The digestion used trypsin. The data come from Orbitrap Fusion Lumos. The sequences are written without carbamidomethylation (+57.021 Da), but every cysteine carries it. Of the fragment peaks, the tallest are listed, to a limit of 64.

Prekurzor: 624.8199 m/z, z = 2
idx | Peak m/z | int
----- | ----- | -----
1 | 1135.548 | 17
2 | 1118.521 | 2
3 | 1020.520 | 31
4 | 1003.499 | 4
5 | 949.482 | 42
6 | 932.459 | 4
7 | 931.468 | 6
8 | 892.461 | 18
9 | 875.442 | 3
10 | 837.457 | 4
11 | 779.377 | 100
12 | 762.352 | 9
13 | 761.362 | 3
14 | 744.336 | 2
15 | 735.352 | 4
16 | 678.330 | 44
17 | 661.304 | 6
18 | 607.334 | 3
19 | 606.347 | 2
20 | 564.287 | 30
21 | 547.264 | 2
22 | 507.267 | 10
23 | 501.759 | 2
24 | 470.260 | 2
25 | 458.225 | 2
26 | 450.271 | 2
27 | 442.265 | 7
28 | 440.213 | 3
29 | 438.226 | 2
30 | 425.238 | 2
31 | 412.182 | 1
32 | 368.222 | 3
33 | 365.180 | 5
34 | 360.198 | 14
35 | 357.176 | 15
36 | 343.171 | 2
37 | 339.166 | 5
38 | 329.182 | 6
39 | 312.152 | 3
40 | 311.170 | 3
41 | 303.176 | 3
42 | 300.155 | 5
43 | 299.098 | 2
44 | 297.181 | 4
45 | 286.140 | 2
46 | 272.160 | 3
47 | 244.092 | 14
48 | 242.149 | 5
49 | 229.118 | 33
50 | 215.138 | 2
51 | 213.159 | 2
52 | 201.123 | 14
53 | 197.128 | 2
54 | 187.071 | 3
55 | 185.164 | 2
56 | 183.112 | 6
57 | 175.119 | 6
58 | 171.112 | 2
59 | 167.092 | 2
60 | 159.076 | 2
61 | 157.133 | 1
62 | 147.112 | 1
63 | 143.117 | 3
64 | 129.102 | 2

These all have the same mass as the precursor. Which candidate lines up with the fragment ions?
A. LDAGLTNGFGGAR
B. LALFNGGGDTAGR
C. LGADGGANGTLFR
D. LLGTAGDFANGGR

The answer is A.

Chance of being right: 99%
Fragment annotation:
- 143.117: internal-GL-CO
- 159.076: internal-DA-CO
- 171.112: internal-GL
- 175.119: y1
- 187.071: internal-DA
- 197.128: internal-LT-H2O
- 201.123: a2
- 215.138: internal-LT
- 229.118: b2
- 242.149: internal-AGL
- 244.092: internal-DAG
- 272.160: a3
- 300.155: b3
- 303.176: y3
- 329.182: a4
- 339.166: b4-H2O
- 343.171: y4-NH3
- 357.176: b4
- 360.198: y4
- 442.265: a5
- 470.260: b5
- 501.759: y11-H2O++
- 507.267: y5
- 547.264: y6-NH3
- 564.287: y6
- 661.304: y7-NH3
- 678.330: y7
- 761.362: y8-H2O
- 762.352: y8-NH3
- 779.377: y8
- 875.442: y9-NH3
- 892.461: y9
- 931.468: y10-H2O
- 932.459: y10-NH3
- 949.482: y10
- 1020.520: y11
- 1118.521: y12-NH3
- 1135.548: y12